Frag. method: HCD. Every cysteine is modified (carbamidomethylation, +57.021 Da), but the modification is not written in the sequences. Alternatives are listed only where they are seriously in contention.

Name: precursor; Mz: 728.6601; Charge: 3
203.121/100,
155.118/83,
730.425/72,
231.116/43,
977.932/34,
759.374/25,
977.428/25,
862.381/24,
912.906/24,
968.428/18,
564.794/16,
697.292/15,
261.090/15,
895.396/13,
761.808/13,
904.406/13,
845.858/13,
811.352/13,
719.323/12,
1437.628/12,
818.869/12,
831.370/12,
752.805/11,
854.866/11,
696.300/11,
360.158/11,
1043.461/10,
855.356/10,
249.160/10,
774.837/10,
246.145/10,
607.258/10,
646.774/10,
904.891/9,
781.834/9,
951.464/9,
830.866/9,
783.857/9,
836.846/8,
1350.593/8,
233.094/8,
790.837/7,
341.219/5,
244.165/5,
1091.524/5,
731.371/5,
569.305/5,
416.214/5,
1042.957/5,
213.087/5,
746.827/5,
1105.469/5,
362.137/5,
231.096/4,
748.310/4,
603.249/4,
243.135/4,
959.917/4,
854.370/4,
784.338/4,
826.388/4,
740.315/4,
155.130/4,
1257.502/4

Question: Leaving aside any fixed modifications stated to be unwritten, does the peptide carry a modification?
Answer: Modifications to report: none.

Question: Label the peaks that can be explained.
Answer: y2 (246.145), y5 (569.305), y9 (1091.524), y12 (1350.593), y13 (1437.628), y13++ (719.323), y15++ (818.869), y16++ (862.381), y17++ (912.906), y18++ (977.428), y19++ (1042.957), b2 (231.116), b3 (360.158), y14-NH3++ (774.837), y17-NH3++ (904.406), y18-H2O++ (968.428), a2 (203.121), internal MET (362.137), y18++ M+1 (977.932), y19++ M+1 (1043.461)

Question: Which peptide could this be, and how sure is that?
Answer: VMETSAQSSGDHQEQHVSVQ, probability 99%

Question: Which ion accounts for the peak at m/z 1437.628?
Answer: The peak at m/z 1437.628 comes from y13, that is, the last 13 residues (SSGDHQEQHVSVQ), charge 1+.